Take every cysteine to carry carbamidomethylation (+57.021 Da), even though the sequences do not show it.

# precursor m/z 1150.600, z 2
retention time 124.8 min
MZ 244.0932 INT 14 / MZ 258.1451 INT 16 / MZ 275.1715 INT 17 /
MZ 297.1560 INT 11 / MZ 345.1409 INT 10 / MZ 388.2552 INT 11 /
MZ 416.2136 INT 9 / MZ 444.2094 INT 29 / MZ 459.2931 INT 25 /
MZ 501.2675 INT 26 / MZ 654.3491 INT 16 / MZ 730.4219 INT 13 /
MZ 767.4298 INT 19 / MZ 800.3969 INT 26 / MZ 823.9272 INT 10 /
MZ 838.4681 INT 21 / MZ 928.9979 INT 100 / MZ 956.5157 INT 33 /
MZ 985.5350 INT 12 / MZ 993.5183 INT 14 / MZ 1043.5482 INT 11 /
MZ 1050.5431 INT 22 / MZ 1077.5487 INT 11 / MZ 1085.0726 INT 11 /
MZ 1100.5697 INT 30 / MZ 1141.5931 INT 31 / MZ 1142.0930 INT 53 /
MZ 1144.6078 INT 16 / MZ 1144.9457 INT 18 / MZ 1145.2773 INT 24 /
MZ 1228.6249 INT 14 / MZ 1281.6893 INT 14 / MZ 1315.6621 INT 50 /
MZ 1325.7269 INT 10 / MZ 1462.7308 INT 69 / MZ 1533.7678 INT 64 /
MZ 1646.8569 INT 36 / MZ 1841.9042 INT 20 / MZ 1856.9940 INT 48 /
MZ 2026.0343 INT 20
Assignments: 928.9979 -> y17++ | 1462.7308 -> y13+ | 1533.7678 -> y14+ | 1142.0930 -> parent-NH3++ | 1315.6621 -> y12+ | 1856.9940 -> y17+ | 1646.8569 -> y15+ | 956.5157 -> y8+ | 1141.5931 -> parent-H2O++ | 1100.5697 -> y10+ | 444.2094 -> b4+ | 459.2931 -> y4+ | 1050.5431 -> y19++ | 838.4681 -> b8+ | 2026.0343 -> b19+ | 1841.9042 -> b17+ | 767.4298 -> b7+ | 275.1715 -> y2+ | 654.3491 -> b6+ | 258.1451 -> y2-NH3+ | 993.5183 -> y18++ | 1228.6249 -> y11+ | 244.0932 -> int. NE | 730.4219 -> y6+ | 985.5350 -> b9+ | 297.1560 -> b3-H2O+ | 1077.5487 -> b20++ | 388.2552 -> y3+ | 1043.5482 -> y9+ | 823.9272 -> y15++ | 345.1409 -> int. TNE | 416.2136 -> a4+
Proposed sequence: VTNEPILAFSQGSPERDALQK (99%)
Explained intensity: 86% | Bond coverage: 16 of 20 | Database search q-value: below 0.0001 | Protein's organism: Mus musculus

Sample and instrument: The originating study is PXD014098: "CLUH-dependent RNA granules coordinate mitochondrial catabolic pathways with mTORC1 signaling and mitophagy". organism=Mus musculus. Conditions of this sample: material: primary hepatocytes; genotype: liver-specific Cluh knockout. The protease here was trypsin. How were the spectra acquired? On Q Exactive, using HCD.